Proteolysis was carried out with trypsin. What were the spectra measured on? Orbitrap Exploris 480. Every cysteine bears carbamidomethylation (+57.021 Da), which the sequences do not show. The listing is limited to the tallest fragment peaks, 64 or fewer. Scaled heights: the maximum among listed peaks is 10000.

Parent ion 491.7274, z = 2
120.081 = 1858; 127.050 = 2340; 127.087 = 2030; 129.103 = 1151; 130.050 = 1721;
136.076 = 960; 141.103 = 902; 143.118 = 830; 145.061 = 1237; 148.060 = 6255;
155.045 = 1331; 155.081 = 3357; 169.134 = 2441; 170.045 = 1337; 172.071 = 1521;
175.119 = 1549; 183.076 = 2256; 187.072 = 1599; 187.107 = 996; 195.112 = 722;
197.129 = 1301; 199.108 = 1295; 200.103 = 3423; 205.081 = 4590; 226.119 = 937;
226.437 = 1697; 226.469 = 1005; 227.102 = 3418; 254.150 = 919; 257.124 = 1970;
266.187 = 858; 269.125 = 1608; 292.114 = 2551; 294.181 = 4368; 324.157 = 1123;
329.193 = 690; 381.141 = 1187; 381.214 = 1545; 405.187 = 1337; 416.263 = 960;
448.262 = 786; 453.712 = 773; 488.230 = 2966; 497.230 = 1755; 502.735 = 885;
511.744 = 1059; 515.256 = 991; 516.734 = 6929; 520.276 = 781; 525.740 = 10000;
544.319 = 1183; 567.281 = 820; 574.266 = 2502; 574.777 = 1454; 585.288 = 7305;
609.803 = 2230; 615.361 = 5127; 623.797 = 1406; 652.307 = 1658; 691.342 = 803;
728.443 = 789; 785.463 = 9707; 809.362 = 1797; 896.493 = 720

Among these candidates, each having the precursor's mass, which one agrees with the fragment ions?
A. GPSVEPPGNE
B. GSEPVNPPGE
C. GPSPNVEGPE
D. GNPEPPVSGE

Selected: D, GNPEPPVSGE.

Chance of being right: 0.99
Interpreted peaks: y1 at 148.060 | y2 at 205.081 | y3 at 292.114 | y5 at 488.230 | y6 at 585.288 | b2 at 172.071 | b3 at 269.125 | b7 at 691.342 | y1-H2O at 130.050 | y2-H2O at 187.072 | y6-H2O at 567.281 | b2-NH3 at 155.045 | b4-NH3 at 381.141 | b6-H2O at 574.266 | int(PPV) at 294.181 | int(PEP) at 324.157 | int(PPVS) at 381.214 | int(PEPPV) at 520.276